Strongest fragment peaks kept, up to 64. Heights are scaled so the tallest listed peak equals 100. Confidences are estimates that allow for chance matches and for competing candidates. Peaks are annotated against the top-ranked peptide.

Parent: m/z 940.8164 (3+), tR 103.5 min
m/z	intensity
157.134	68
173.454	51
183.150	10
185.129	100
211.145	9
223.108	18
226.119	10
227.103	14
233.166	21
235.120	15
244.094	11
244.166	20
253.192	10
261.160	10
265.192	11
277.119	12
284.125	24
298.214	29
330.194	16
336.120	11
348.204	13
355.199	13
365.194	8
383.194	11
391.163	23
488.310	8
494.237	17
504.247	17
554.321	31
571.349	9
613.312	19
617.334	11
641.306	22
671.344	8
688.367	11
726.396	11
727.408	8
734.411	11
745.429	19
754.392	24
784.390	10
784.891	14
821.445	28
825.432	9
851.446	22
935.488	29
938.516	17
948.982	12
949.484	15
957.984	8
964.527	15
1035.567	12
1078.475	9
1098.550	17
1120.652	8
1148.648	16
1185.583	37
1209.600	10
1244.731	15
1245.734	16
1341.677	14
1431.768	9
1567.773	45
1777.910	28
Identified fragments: y4 (488.310) | b2 +LA (185.129) | b3 +L (298.214) | b6 +FEN (688.367) | b8 +IH (938.516) | b9 +P (1035.567) | b10 +I (1148.648) | b13 +PEG (1431.768) | b6-NH3 (671.344) | a2 (157.134) | a10 (1120.652) | int(PEG) (284.125) | int(IHP) (348.204) | int(NIH) (365.194) | int(PEGV) (383.194) | int(FEN) (391.163) | int(ENIH) (494.237) | int(LFEN) (504.247)
Assignment: LALFENIHPIPEGVSYNSYM(cam)LLDK - 0.30; else LALFENIHPIPE(cam)GVSYNSYMLLDK - 0.05
The peaks do not settle the modification site.
Precursor neutral mass: 2819.427 Da

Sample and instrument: Organism of origin: Fusobacterium nucleatum subsp. nucleatum ATCC 23726. The proteins underwent trypsin digestion. MS2 spectra: HCD, acquired on Orbitrap Fusion.